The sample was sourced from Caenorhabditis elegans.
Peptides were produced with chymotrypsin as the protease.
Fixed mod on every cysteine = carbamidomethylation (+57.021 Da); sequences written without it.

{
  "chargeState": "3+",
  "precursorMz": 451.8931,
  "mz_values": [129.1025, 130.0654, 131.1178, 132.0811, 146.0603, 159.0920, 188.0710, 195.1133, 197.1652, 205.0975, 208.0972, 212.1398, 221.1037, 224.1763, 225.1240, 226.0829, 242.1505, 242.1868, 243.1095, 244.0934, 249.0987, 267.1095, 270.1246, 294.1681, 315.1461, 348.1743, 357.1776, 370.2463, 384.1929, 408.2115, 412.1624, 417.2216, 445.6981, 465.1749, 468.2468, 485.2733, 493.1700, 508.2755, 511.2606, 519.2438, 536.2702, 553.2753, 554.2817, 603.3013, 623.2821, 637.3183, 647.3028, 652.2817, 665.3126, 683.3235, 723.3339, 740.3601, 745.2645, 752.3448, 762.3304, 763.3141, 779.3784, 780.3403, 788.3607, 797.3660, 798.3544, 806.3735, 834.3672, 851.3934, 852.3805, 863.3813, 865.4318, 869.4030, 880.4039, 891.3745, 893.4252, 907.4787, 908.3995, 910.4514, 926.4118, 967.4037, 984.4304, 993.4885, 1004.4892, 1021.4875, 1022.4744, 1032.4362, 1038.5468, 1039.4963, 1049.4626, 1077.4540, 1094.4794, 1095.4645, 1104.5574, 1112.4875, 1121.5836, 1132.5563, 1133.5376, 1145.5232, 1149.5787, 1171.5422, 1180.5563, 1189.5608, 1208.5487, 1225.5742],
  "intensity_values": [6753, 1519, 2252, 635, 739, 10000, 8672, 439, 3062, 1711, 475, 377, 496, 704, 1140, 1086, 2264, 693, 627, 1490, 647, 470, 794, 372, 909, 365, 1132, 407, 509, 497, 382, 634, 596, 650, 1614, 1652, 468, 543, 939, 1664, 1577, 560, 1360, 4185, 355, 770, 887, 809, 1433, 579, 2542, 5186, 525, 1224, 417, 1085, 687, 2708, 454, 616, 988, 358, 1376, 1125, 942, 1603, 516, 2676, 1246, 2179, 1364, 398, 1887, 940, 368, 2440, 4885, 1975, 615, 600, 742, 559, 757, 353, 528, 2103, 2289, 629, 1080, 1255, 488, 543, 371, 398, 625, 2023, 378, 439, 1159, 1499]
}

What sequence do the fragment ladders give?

Given a precursor m/z of 451.8931 and a charge of 3+, the neutral mass equals 1352.657 Da.

The y ions, taken from the C-terminus, build up from water plus a proton (19.018):
y1 205.0975: +186.0797 = W
y(n) 603.3013: +398.2038 = an unresolved gap
y(n) 740.3601: +137.0588 = H
y(n) 869.4030: +129.0429 = E
y(n) 984.4304: +115.0274 = D
y(n) 1112.4875: +128.0571 = Q
y(n) 1225.5742: +113.0867 = L/I
The gap from the last y ion to the whole peptide (MH+) is 128.09, which corresponds to K

Reading the b ions from the N-terminus, with a proton (1.007) as the start:
b2 242.1868: +241.1795 = perhaps K + L/I (order unknown)
b3 370.2463: +128.0595 = Q
b4 485.2733: +115.0270 = D
b(n) 907.4787: +422.2054 = an unresolved gap
b(n) 1149.5787: +242.1000 = perhaps N + Q (order unknown)
From the last b ion to the whole peptide (MH+, less water): 186.08 = W

Across the two ladders, b 907.4787 to the complement of y 603.3013: 156.11 = R

Together the steps give KLQDEHR<gap 242.1000>W, with each open stretch written as its mass. L stands for leucine or isoleucine, which have the same mass.

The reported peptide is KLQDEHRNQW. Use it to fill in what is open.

242.1000: NQ, 242.102 by calculation
The peptide's calculated mass is 1352.659 Da.

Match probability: 99%
What each peak is: 159.0920 is W immonium, 205.0975 is y1, 224.1763 is b2-18, 242.1868 is b2, 315.1461 is y2-18, 357.1776 is int(LQD), 370.2463 is b3, 408.2115 is int(HRN), 468.2468 is b4-17, 485.2733 is b4, 511.2606 is b8^2, 536.2702 is int(HRNQ), 603.3013 is y4, 723.3339 is y5-17, 740.3601 is y5, 851.3934 is y6-18, 852.3805 is y6-17, 869.4030 is y6, 907.4787 is b7, 967.4037 is y7-17, 984.4304 is y7, 1004.4892 is b8-17, 1094.4794 is y8-18, 1095.4645 is y8-17, 1112.4875 is y8, 1121.5836 is a9, 1132.5563 is b9-17, 1149.5787 is b9, 1208.5487 is y9-17, 1225.5742 is y9